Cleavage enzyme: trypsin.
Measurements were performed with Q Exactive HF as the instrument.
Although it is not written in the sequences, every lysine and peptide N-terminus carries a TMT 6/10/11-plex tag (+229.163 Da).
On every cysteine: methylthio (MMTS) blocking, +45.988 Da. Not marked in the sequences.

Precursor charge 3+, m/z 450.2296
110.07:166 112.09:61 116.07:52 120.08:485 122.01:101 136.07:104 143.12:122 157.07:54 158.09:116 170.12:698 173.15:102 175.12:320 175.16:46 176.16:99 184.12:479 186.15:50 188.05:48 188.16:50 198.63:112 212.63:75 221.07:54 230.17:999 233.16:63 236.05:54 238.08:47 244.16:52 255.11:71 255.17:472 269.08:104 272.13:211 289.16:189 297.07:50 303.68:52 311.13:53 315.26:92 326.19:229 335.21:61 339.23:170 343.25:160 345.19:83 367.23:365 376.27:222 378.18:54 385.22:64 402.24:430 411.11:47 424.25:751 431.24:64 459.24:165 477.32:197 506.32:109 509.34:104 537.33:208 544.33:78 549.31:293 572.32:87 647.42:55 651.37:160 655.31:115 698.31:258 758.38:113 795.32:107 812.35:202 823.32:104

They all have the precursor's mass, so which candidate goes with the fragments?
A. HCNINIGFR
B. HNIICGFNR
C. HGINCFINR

Candidate C: HGINCFINR.

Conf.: firm
Matched peaks: y1 (175.12), y2 (289.16), y3 (402.24), y4 (549.31), y5 (698.31), y6 (812.35), b1 (367.23), b1^2 (184.12), b2 (424.25), b2^2 (212.63), b3 (537.33), b4 (651.37), b4^2 (326.19), y1-NH3 (158.09), y2-NH3 (272.13), y3-NH3 (385.22), y6-NH3 (795.32), a1 (339.23), a3 (509.34), internal-CF-CO (269.08), internal-CF (297.07), internal-NCF (411.11), immonium H (110.07), immonium R-NH3 (112.09), immonium F (120.08), whole tag (230.17)